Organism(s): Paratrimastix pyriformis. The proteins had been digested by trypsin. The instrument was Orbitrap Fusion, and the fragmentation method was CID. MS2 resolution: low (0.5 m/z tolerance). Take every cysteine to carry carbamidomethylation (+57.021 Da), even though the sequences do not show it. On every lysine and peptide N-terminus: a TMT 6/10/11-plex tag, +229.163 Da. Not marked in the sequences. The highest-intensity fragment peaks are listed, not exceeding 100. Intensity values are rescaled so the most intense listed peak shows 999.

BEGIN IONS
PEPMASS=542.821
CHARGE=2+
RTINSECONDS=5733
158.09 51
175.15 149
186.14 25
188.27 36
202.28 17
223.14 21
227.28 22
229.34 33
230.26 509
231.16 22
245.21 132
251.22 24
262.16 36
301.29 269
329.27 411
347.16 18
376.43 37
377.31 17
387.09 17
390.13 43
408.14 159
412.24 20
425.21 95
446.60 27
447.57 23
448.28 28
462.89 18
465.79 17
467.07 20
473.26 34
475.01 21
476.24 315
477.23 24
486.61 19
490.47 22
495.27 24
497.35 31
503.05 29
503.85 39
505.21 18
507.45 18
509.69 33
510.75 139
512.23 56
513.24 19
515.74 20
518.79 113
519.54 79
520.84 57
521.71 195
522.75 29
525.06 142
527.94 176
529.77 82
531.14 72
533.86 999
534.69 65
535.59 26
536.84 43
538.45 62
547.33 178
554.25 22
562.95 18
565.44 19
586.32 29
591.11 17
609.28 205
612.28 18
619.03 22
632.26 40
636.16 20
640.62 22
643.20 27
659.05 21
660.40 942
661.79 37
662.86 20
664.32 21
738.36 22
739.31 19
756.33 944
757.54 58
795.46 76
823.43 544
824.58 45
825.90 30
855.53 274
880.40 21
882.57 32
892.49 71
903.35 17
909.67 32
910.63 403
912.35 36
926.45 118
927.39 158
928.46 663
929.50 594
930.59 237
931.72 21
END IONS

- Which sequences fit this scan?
  VFALYSR (0.99)

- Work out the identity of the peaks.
  533.86: p-H2O^2 | 756.33: y(6) | 660.40: b(4) | 823.43: b(5) | 329.27: b(1) | 910.63: b(6) | 476.24: b(2) | 301.29: a(1) | 609.28: y(5) | 547.33: b(3) | 408.14: y(3)-NH3 | 175.15: y(1) | 425.21: y(3) | 795.46: a(5) | 892.49: b(6)-H2O | 158.09: y(1)-NH3 | 824.58: b(5)+i | 262.16: y(2) | 448.28: a(2) | 477.23: b(2)+i | 738.36: y(6)-H2O